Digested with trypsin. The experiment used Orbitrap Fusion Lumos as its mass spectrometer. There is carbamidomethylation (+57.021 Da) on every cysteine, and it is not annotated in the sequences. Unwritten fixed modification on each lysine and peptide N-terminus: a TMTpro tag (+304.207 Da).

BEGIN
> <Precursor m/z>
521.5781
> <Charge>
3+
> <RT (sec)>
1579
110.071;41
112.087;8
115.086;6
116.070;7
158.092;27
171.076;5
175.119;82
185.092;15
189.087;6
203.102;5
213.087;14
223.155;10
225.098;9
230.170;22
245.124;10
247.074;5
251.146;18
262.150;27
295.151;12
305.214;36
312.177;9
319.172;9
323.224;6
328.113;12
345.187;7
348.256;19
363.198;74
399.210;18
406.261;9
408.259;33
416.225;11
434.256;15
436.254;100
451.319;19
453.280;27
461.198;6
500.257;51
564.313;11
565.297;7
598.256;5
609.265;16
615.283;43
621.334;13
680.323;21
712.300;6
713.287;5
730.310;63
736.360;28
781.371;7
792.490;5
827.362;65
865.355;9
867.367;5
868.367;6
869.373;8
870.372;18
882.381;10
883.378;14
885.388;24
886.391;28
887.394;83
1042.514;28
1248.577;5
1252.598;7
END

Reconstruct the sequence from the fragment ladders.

Precursor neutral mass is 1561.712 Da (m/z 521.5781, charge state 3+).

y ions: C-terminus first, starting mass water plus a proton (19.018):
y1 175.119: +156.101 = R
y2 312.177: +137.058 = H
y3 399.210: +87.033 = S
y4 500.257: +101.047 = T
y5 615.283: +115.026 = D
y6 730.310: +115.027 = D
y7 827.362: +97.052 = P
Subtract the last y ion from the whole peptide (MH+): 735.36 = a gap of unknown composition

b series from the N-terminal end, starting value H+ (1.007):
b1 436.254: +435.247 = M with the terminal +304.21
b2 564.313: +128.059 = Q
b3 621.334: +57.021 = G
b4 736.360: +115.026 = D

Peptide: MQGDPDDTSHR | calculated mass: 1561.712 Da.

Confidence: near certain, 99%
Fragment annotation: 436.254 b1; 175.119 y1; 827.362 y7; 730.310 y6; 500.257 y4; 615.283 y5; 110.071 H immonium; 305.214 whole tag; 408.259 a1; 736.360 b4; 158.092 y1-NH3; 399.210 y3; 185.092 internal DP-CO; 213.087 internal DP; 621.334 b3; 295.151 y2-NH3; 328.113 internal DPD; 564.313 b2; 312.177 y2; 225.098 internal SH; 112.087 R-NH3 immonium; 712.300 y6-H2O; 189.087 internal TS; 598.256 y5-NH3; 713.287 y6-NH3; 171.076 internal TS-H2O